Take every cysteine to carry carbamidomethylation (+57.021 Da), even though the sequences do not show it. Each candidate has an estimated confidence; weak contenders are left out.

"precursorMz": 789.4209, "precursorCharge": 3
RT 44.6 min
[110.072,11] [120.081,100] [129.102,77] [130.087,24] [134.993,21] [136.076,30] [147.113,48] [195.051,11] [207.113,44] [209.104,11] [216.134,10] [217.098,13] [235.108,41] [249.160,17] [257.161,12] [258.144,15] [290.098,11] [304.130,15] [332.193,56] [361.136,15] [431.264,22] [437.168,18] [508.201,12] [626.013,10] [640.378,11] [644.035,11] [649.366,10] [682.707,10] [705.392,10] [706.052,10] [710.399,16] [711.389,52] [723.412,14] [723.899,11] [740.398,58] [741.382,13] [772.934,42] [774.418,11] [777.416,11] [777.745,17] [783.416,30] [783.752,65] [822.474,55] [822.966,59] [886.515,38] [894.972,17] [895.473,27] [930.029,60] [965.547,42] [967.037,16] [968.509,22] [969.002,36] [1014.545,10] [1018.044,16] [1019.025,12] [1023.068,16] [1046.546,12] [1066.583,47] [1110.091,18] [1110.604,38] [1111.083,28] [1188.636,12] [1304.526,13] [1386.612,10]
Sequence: FSSDASKVVTRGPGLSQAFVGQK (0.99)
Modified residues: none | Intensity explained: 74% | Bonds covered: 16 of 22 | Species: Homo sapiens
Peak annotations: {"120.081": "Imm-F", "129.102": "y1-H2O", "130.087": "y1-NH3", "147.113": "y1", "207.113": "a2", "216.134": "y4++", "217.098": "b2-H2O", "235.108": "b2", "257.161": "y2-H2O", "258.144": "y2-NH3", "290.098": "int. SSD", "304.130": "b3-H2O", "332.193": "y3", "361.136": "int. SSDA", "431.264": "y4", "437.168": "b4", "508.201": "b5", "649.366": "y6", "711.389": "y21+++", "740.398": "y22+++", "772.934": "y15++", "777.416": "y7", "783.416": "parent-H2O+++", "783.752": "parent-NH3+++", "822.474": "y16++", "886.515": "y17++", "894.972": "b18++", "895.473": "b18++ iso1", "930.029": "y18++", "965.547": "y19++", "968.509": "b19++", "969.002": "b19++ iso1", "1014.545": "y20-NH3++", "1018.044": "b20++", "1023.068": "y20++", "1046.546": "b21++", "1066.583": "y21++", "1110.091": "y22++", "1188.636": "y12"}

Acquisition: The origin of the sample is Homo sapiens. Conditions of this sample: run type: fraction series; material: ureter tissue; clinical group: healthy; extract: whole tissue protein extract, OFFGel isoelectric focusing prefractionation, tryptic digest; method: Q Exactive, 120 min reversed-phase gradient, DDA; fraction: OFFGel fraction 6. The peptides come from proteins digested with trypsin. How were the ions fragmented? By HCD.